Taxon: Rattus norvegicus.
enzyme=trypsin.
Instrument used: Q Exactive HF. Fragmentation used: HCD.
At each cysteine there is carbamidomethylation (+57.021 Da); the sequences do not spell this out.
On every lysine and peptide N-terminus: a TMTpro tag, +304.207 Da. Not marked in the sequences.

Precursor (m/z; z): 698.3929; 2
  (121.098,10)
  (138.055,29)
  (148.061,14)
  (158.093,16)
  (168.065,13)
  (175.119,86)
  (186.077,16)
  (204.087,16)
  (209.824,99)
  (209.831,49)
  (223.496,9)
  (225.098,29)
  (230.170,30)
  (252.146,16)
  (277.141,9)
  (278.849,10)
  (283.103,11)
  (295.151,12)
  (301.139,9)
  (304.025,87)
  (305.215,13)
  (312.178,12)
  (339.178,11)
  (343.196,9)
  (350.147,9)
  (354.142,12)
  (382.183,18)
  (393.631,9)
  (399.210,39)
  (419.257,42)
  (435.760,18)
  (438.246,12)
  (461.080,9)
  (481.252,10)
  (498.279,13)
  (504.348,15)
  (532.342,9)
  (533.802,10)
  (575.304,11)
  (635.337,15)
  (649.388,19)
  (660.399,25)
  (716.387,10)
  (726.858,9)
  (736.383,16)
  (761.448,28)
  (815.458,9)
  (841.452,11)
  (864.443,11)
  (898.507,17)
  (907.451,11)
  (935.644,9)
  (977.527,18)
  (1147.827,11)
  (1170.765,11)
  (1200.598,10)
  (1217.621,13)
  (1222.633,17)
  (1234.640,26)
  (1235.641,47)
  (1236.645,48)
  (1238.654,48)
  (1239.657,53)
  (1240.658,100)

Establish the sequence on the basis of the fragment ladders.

The precursor is at m/z 698.3929, its charge is 2+, and its neutral mass is 1394.771 Da.

y ladder as read from the C-terminus, with water plus a proton (19.018) as the base:
y1 175.119: +156.101 = R
y2 312.178: +137.059 = H
y3 399.210: +87.032 = S
y4 498.279: +99.069 = V
y5 635.337: +137.058 = H
y6 736.383: +101.046 = T
y7 864.443: +128.060 = Q
y8 977.527: +113.084 = L/I
Whole peptide (MH+) minus the last y ion: 418.25 = N with the terminal +304.21

Here is the b series, read from the N-terminus and starting from a proton (1.007):
b1 419.257: +418.250 = N with the terminal +304.21
b2 532.342: +113.085 = L/I
b3 660.399: +128.057 = Q
b4 761.448: +101.049 = T
b5 898.507: +137.059 = H

The peptide assignment is NLQTHVSHR, for which the calculated mass is 1394.770 Da. Caveat: nothing in these steps tells L from I.

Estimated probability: 99%
Annotation: 158.093 y1-NH3, 175.119 y1, 295.151 y2-NH3, 305.215 tag ion, 312.178 y2, 343.196 int. LQT, 382.183 y3-NH3, 399.210 y3, 419.257 b1, 481.252 y4-NH3, 498.279 y4, 504.348 a2, 532.342 b2, 533.802 b7-H2O++, 635.337 y5, 660.399 b3, 736.383 y6, 761.448 b4, 864.443 y7, 898.507 b5, 977.527 y8